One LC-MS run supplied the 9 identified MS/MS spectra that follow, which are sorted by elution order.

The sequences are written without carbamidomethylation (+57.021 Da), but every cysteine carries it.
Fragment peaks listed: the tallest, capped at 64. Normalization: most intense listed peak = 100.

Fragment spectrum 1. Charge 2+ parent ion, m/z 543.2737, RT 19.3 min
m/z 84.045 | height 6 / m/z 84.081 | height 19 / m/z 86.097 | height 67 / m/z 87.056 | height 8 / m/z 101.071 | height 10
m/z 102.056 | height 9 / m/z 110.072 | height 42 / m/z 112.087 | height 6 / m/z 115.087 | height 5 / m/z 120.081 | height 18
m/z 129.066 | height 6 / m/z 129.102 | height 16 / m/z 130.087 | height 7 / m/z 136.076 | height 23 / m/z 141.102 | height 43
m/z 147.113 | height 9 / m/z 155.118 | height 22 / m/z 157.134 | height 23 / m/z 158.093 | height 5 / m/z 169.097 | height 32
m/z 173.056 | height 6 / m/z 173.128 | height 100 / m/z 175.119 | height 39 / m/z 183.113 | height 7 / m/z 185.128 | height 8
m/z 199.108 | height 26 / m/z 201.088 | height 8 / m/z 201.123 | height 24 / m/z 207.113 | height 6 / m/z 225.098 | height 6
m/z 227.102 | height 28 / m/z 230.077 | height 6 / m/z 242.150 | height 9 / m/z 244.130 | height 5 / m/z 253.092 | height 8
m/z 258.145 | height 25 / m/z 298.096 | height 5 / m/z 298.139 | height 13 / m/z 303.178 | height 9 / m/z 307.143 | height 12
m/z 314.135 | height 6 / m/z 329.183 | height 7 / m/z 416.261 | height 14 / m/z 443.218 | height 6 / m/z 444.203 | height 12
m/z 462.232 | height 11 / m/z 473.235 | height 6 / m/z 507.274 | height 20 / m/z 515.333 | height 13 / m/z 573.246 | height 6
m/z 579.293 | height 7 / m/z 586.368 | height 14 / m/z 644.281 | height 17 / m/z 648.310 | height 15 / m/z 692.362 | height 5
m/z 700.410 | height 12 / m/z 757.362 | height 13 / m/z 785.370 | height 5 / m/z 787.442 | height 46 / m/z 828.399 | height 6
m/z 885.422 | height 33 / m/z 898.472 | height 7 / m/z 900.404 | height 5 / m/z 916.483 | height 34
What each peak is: {"y1 +K": 147.113, "y2 +C": 307.143, "y3 +H": 444.203, "y4 +E": 573.246, "y5 +A": 644.281, "y6 +L": 757.362, "y7 +A": 828.399, "y8 +G": 885.422, "y8^2": 443.218, "b2 +SL": 201.123, "b3 +G": 258.145, "b4 +A": 329.183, "y1-H2O": 129.102, "y1-NH3": 130.087, "y5-NH3^2": 314.135, "b2-H2O": 183.113, "a2": 173.128, "int LGA": 242.150, "Imm-E-H2O": 84.045, "Imm-K-NH3": 84.081, "Imm-L/I": 86.097, "Imm-E": 102.056, "Imm-H": 110.072}
Possible sequences:
#1 SLGALAEHCK: 0.99
Elemental formula: C45H76N14O15S | Calculated monoisotopic mass: 1084.5335 Da | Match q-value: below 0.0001 | Taxon: Myxococcus xanthus | Stretches of unproven order: S1-L2
Apparently also in the isolation window: APESNAVLQR [z=2] - b2 169.097, y1 175.119, b3 298.139, y2 303.178, y3 416.261, y4 515.333, y5 586.368, y6 700.410, y7 787.442, y8 916.483

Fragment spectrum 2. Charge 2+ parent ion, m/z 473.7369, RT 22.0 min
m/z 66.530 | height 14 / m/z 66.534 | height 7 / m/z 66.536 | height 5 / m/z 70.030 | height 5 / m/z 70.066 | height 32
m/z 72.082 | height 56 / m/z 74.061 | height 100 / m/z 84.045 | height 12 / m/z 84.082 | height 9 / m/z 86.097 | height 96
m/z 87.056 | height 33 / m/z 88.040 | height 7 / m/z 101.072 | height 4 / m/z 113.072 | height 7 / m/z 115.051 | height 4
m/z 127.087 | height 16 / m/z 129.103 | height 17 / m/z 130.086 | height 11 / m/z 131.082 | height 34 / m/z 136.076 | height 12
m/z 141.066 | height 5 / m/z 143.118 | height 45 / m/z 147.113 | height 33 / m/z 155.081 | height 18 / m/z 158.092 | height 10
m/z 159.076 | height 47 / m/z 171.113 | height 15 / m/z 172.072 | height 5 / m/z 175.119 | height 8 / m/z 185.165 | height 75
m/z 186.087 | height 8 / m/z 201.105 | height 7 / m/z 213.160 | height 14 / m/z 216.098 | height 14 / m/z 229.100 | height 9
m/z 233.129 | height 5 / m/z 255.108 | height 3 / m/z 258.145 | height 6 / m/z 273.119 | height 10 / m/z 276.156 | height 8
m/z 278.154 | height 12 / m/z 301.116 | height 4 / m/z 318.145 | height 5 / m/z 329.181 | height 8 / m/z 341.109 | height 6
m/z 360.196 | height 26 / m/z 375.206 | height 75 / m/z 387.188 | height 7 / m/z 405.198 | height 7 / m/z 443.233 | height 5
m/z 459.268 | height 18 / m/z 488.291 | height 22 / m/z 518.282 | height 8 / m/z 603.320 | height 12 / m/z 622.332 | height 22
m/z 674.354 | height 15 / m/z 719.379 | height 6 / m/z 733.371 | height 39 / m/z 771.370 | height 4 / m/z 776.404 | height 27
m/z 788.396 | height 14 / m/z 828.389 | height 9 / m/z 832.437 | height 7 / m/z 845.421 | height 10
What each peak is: {"y1 +K": 147.113, "y2 +M": 278.154, "y3 +P": 375.206, "y4 +L": 488.291, "y5 +D": 603.320, "y6 +A": 674.354, "y7 +N": 788.396, "y8 +G": 845.421, "b2 +TG": 159.076, "b3 +N": 273.119, "y1-H2O": 129.103, "y1-NH3": 130.086, "y7-NH3": 771.370, "y8-NH3": 828.389, "b2-H2O": 141.066, "b3-H2O": 255.108, "a1": 74.061, "a2": 131.082, "int NA-CO": 158.092, "int GN": 172.072, "int NA": 186.087, "int PM-CO": 201.105, "int PM": 229.100, "int NAD": 301.116, "Imm-P": 70.066, "Imm-K-NH3": 84.082, "Imm-L/I": 86.097, "Imm-N": 87.056, "Imm-D": 88.040}
Possible sequences:
#1 TGNADLPMK: 0.99
Elemental formula: C39H67N11O14S | Calculated monoisotopic mass: 945.4590 Da | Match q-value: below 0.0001 | Taxon: Myxococcus xanthus | Stretches of unproven order: none

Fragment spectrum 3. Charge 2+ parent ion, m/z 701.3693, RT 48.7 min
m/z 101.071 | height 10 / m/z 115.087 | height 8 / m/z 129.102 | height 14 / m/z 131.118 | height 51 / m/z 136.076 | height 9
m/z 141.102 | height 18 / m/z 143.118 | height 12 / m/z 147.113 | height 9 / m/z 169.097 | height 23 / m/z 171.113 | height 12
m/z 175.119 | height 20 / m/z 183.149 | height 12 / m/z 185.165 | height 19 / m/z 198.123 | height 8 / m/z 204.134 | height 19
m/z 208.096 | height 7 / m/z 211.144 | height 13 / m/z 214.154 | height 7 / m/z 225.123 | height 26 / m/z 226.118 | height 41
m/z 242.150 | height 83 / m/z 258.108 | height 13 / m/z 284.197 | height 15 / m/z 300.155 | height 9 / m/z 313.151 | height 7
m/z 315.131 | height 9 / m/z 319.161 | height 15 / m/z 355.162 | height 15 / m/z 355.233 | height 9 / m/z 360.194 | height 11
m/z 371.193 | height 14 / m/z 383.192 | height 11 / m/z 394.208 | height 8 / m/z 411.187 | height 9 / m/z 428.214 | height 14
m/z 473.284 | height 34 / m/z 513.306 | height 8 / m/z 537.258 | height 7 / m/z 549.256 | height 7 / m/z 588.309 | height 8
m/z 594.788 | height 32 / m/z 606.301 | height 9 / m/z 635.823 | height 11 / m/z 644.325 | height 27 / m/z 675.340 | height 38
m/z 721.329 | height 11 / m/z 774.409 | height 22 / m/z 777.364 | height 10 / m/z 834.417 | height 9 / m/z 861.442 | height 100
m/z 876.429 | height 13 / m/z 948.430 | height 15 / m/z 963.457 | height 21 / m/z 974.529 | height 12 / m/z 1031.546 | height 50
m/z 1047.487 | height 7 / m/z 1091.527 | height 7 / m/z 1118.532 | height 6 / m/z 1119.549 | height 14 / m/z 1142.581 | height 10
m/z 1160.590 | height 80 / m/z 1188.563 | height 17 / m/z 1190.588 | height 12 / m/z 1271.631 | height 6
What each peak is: {"y1 +R": 175.119, "y4 +LGQ": 473.284, "y5 +D": 588.309, "y6 +S": 675.340, "y7 +V": 774.409, "y8 +S": 861.442, "y9 +I": 974.529, "y10 +G": 1031.546, "y11 +E": 1160.590, "b2 +LQ": 242.150, "b3 +E": 371.193, "b4 +G": 428.214, "y11-H2O": 1142.581, "y12-NH3": 1271.631, "y12-H2O^2": 635.823, "b2-NH3": 225.123, "b4-NH3": 411.187, "a2": 214.154, "int GI-CO": 143.118, "int GI": 171.113, "int QE": 258.108, "int EGI": 300.155, "int QEG": 315.131, "Imm-Q": 101.071}
Possible sequences:
#1 LQEGISVSDLGQR: 0.99
Elemental formula: C58H100N18O22 | Calculated monoisotopic mass: 1400.7260 Da | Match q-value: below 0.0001 | Taxon: Myxococcus xanthus | Stretches of unproven order: L1-Q2, L10-Q12

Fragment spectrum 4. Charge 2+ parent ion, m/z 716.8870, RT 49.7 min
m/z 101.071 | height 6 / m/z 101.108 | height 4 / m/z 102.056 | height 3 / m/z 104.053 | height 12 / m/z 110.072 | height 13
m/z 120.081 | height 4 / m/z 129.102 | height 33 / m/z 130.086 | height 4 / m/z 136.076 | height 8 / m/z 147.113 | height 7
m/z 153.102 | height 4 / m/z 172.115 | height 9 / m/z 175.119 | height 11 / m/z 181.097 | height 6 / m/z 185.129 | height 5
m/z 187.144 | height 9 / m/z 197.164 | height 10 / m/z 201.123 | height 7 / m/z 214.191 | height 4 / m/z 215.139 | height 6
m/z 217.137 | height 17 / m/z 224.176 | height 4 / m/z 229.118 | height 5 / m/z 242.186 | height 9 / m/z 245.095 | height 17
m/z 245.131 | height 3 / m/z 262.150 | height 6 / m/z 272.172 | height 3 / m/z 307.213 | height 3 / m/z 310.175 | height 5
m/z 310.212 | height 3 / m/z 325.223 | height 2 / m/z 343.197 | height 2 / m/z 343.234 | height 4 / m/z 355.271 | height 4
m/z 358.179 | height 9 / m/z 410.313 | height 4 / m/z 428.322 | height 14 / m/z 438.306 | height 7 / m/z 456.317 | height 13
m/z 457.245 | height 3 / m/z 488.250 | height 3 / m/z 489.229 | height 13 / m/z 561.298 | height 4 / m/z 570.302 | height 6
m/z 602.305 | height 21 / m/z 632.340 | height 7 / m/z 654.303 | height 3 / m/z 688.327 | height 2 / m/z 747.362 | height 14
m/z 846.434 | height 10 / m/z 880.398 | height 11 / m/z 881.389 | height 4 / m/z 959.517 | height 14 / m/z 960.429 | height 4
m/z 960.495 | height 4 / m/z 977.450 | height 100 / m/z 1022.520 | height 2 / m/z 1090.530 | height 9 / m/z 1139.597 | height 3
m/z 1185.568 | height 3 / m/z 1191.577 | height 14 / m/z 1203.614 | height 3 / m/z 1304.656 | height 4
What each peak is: {"y1 +R": 175.119, "y6": 654.303, "y8 +PE": 880.398, "y9 +P": 977.450, "y9^2": 489.229, "y10 +I": 1090.530, "y11 +T": 1191.577, "y12 +L": 1304.656, "b2 +KL": 242.186, "b3 +T": 343.234, "b4 +I": 456.317, "y9-NH3": 960.429, "b2-H2O": 224.176, "b3-H2O": 325.223, "b4-H2O": 438.306, "a1": 101.108, "a2": 214.191, "a4": 428.322, "int LT-CO": 187.144, "int LT": 215.139, "Imm-E": 102.056, "Imm-M": 104.053, "Imm-Y": 136.076}
Possible sequences:
#1 KLTIPPEMGYGAR: 0.99
Elemental formula: C64H105N17O18S | Calculated monoisotopic mass: 1431.7544 Da | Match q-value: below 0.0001 | Taxon: Myxococcus xanthus | Stretches of unproven order: P6-E7, M8-A12

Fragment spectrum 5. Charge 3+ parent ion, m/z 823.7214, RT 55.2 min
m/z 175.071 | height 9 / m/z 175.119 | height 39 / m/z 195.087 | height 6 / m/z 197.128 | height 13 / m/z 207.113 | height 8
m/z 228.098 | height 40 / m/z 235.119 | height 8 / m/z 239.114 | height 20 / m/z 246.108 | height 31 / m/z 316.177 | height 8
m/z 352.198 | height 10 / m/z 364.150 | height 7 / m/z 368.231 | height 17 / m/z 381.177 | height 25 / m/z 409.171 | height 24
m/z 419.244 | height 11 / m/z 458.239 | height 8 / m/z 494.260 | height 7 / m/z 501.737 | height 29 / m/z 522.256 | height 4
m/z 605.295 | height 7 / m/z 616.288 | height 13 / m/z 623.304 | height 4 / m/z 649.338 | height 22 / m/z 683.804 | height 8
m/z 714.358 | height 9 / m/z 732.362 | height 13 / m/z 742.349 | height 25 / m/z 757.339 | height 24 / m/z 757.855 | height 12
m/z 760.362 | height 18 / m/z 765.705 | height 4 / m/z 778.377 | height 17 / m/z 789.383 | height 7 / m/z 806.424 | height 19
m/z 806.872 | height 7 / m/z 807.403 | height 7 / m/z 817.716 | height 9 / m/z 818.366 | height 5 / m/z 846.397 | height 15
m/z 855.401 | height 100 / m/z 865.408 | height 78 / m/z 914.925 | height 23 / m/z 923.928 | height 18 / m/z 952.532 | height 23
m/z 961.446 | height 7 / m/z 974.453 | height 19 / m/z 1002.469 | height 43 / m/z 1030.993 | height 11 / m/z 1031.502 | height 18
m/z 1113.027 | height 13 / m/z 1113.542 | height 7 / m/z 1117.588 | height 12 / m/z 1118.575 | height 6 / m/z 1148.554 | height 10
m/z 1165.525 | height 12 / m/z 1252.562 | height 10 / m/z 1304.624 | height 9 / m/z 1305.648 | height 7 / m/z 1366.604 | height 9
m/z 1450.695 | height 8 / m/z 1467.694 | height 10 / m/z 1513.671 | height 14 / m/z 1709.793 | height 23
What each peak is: {"y1 +R": 175.119, "y3 +ML": 419.244, "y5 +TE": 649.338, "y6 +E": 778.377, "y7 +S": 865.408, "y8 +H": 1002.469, "y8^2": 501.737, "y9 +Y": 1165.525, "y10 +S": 1252.562, "y11 +N": 1366.604, "y11^2": 683.804, "y12 +F": 1513.671, "y12^2": 757.339, "y13^2 +V": 806.872, "y14 +P": 1709.793, "y14^2": 855.401, "y15^2 +H": 923.928, "y16^2 +T": 974.453, "y17^2 +L": 1030.993, "y19^3 +AY": 765.705, "b2 +SS": 175.071, "b3 +A": 246.108, "b4 +Y": 409.171, "b5 +L": 522.256, "b6 +T": 623.304, "b7 +H": 760.362, "b12": 1304.624, "b13 +Y": 1467.694, "b15^2 +HS": 846.397, "b17^2 +ET": 961.446, "y6-NH3^2": 381.177, "y15-H2O^2": 914.925, "b3-H2O": 228.098, "b6-H2O": 605.295, "b7-H2O": 742.349, "a5": 494.260, "a7": 732.362, "precursor-H2O^3": 817.716, "int PV": 197.128, "int HP": 235.119, "int TH": 239.114, "int LTH": 352.198, "int PVFN": 458.239, "y17^2 isotope": 1031.502}
Possible sequences:
#1 SSAYLTHPVFNSYHSETEMLR: 0.99
Elemental formula: C109H161N29O35S | Calculated monoisotopic mass: 2468.1431 Da | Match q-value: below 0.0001 | Taxon: Myxococcus xanthus | Stretches of unproven order: M19-L20

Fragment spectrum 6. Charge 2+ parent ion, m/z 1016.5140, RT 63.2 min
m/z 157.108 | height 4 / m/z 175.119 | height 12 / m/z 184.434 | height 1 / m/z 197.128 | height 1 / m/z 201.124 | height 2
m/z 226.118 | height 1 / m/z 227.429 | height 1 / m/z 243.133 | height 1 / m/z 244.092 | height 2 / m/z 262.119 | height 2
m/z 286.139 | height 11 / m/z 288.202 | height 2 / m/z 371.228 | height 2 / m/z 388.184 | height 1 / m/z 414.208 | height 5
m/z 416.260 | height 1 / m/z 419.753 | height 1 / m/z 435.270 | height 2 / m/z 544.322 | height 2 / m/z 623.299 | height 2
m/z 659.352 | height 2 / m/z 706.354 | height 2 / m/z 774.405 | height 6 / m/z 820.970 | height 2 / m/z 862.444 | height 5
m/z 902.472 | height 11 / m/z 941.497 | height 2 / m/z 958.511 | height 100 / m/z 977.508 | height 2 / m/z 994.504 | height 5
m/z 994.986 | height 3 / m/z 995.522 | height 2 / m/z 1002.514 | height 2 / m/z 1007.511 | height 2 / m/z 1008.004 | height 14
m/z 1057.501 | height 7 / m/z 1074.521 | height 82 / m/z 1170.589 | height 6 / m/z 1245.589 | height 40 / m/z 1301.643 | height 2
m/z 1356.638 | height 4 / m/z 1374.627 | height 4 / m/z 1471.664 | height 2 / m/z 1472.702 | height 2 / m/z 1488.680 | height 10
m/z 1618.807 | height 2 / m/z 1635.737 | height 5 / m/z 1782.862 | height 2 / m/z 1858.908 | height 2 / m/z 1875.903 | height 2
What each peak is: {"y1 +R": 175.119, "y2 +I": 288.202, "y3 +F": 435.270, "y9": 958.511, "y11 +PD": 1170.589, "y15": 1618.807, "y17 +QE": 1875.903, "b3 +RQE": 414.208, "b7": 862.444, "b9 +PD": 1074.521, "b12 +PAN": 1356.638, "y1-H2O": 157.108, "y6-NH3": 659.352, "y17-NH3": 1858.908, "b8-H2O": 941.497, "b9-NH3": 1057.501, "precursor-H2O^2": 1007.511, "precursor-NH3^2": 1008.004, "int VP": 197.128, "int TV": 201.124}
Possible sequences:
#1 RQEFTTVPDPANPGSFIR: 0.90
Elemental formula: C90H138N26O28 | Calculated monoisotopic mass: 2031.0174 Da | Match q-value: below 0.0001 | Taxon: Myxococcus xanthus | Stretches of unproven order: Q2-E3, F4-V7, P8-D9, P10-N12, P13-S15

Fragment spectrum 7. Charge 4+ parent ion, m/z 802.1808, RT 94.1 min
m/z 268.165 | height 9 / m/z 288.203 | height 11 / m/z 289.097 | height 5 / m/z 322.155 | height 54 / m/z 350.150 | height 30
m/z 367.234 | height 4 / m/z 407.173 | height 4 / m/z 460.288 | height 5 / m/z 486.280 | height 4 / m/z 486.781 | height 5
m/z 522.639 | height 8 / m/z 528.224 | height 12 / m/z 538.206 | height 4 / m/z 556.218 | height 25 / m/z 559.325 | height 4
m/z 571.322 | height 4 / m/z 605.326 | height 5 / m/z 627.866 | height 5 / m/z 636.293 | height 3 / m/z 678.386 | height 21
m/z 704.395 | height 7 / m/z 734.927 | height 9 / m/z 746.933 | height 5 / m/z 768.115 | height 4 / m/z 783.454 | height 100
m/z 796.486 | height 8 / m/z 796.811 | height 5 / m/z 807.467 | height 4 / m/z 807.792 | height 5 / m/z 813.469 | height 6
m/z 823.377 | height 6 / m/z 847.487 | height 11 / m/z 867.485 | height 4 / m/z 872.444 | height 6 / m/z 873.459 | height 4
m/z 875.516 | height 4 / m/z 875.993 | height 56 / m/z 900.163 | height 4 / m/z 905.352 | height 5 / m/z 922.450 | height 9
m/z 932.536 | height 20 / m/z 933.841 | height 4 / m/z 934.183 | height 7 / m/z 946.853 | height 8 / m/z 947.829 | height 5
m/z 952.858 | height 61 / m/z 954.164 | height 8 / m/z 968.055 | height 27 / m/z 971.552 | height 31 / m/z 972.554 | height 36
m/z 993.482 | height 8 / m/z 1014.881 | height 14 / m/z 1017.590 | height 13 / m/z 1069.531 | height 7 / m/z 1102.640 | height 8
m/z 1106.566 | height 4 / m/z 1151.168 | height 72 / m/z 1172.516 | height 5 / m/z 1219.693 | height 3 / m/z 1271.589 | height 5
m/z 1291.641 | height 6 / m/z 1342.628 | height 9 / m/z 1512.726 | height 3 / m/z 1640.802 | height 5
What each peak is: {"y4": 460.288, "y8": 872.444, "y10^2 +IR": 571.322, "y11^2 +L": 627.866, "y12^2 +T": 678.386, "y13^2 +L": 734.927, "y14^2 +P": 783.454, "y14^3": 522.639, "y15^2 +Q": 847.487, "y16^2 +G": 875.993, "y17^2 +L": 932.536, "y18^2 +A": 968.055, "y19^2 +V": 1017.590, "y21^2 +GL": 1102.640, "y22^2 +P": 1151.168, "y23^2 +H": 1219.693, "y23^3": 813.469, "y25^3 +ME": 900.163, "y26^3 +T": 933.841, "y27^3 +G": 952.858, "y28^3 +W": 1014.881, "b2 +YW": 350.150, "b3 +G": 407.173, "b7": 905.352, "b10 +PGL": 1172.516, "b11 +V": 1271.589, "b11^2": 636.293, "b12 +A": 1342.628, "b14 +LG": 1512.726, "b15 +Q": 1640.802, "y16-NH3^2": 867.485, "a2": 322.155, "int PGL": 268.165, "int PGLV": 367.234, "y26^3 isotope": 934.183}
Possible sequences:
#1 YWGTMEHPGLVALGQPLTLIRPGEETLAR: 0.90
Elemental formula: C145H229N39O41S | Calculated monoisotopic mass: 3204.6754 Da | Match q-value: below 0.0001 | Taxon: Myxococcus xanthus | Stretches of unproven order: M5-E6, G9-L10, I20-R21, P22-E25, T26-R29

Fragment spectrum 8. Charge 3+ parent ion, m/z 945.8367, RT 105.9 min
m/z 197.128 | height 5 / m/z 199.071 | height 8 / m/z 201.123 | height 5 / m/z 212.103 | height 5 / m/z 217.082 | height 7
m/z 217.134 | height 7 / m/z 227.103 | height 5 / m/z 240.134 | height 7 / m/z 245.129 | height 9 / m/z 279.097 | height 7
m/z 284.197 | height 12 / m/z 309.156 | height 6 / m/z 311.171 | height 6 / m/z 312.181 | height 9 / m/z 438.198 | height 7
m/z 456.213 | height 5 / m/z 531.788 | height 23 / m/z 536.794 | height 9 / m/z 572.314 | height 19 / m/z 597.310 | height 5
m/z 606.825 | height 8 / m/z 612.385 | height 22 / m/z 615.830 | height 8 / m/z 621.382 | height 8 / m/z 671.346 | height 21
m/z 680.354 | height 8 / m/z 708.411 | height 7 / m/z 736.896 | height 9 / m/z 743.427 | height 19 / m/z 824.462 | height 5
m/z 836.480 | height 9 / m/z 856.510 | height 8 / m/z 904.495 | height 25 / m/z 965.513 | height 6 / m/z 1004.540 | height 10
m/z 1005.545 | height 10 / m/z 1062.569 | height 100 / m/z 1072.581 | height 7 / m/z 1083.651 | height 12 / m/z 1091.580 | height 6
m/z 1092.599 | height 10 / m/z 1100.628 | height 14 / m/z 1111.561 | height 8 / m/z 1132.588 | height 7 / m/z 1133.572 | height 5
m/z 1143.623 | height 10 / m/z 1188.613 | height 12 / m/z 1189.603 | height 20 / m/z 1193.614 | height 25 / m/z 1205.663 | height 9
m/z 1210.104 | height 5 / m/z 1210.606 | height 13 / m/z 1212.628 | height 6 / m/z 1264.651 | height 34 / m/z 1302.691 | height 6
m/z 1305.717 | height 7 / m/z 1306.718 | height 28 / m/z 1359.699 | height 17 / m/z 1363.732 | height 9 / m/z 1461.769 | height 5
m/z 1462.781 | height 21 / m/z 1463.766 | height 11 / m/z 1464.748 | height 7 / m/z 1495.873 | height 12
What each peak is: {"y2 +HR": 312.181, "y5 +PLV": 621.382, "y6 +S": 708.411, "y7 +Q": 836.480, "y8 +E": 965.513, "y9 +P": 1062.569, "y9^2": 531.788, "y10 +M": 1193.614, "y10^2": 597.310, "y11 +A": 1264.651, "y12 +V": 1363.732, "b2 +VP": 197.128, "b8": 904.495, "b10 +PA": 1072.581, "b11 +A": 1143.623, "b13 +SE": 1359.699, "b12-H2O": 1212.628, "int APA": 240.134, "int LVA": 284.197, "int APAA": 311.171, "int PAASE": 456.213}
Possible sequences:
#1 VPLFQFTAPAASELVAMPEQSPLVHR: 0.98
Elemental formula: C130H203N33O36S | Calculated monoisotopic mass: 2834.4789 Da | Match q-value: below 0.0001 | Taxon: Myxococcus xanthus | Stretches of unproven order: V1-P2, L3-A8, P9-A10, S12-E13, P22-V24, H25-R26

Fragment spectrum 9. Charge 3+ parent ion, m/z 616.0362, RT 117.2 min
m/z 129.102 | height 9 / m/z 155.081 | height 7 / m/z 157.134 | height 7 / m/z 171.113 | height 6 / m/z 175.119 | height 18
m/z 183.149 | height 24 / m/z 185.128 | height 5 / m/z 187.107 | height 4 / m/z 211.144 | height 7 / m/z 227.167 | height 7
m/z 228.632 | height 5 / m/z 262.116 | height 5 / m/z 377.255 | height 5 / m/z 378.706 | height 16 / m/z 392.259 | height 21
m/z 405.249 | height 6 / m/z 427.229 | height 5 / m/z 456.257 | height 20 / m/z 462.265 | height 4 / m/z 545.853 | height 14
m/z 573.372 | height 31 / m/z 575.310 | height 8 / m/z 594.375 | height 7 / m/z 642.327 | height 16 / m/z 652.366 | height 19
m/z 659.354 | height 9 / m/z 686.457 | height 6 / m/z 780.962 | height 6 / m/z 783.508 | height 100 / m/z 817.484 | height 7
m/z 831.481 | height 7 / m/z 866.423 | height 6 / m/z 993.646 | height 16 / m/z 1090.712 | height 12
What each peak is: {"y1 +R": 175.119, "y5": 573.372, "y6 +L": 686.457, "y7 +P": 783.508, "y7^2": 392.259, "y9 +PI": 993.646, "y10 +P": 1090.712, "y10^2": 545.853, "y11^2 +P": 594.375, "b2 +GL": 171.113, "b7": 659.354, "b7-NH3": 642.327, "int GP": 155.081, "int PI-CO": 183.149, "int SV": 187.107, "int PI": 211.144, "int PPPI": 405.249}
Possible sequences:
#1 GLFNVAGPPPIPLSVIVR: 0.90
Elemental formula: C88H144N22O21 | Calculated monoisotopic mass: 1845.0876 Da | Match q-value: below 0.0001 | Taxon: Myxococcus xanthus | Stretches of unproven order: G1-L2, F3-G7, P10-I11, S14-V17

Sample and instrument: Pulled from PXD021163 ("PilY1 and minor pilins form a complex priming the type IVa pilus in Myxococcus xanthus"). Biological source: Myxococcus xanthus DK 1622. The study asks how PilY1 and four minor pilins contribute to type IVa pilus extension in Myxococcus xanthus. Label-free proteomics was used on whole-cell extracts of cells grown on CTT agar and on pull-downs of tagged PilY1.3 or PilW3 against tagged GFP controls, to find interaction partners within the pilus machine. The sample: strain: DK1622 derivative. Digestion was done with trypsin. Spectrometer: Q Exactive.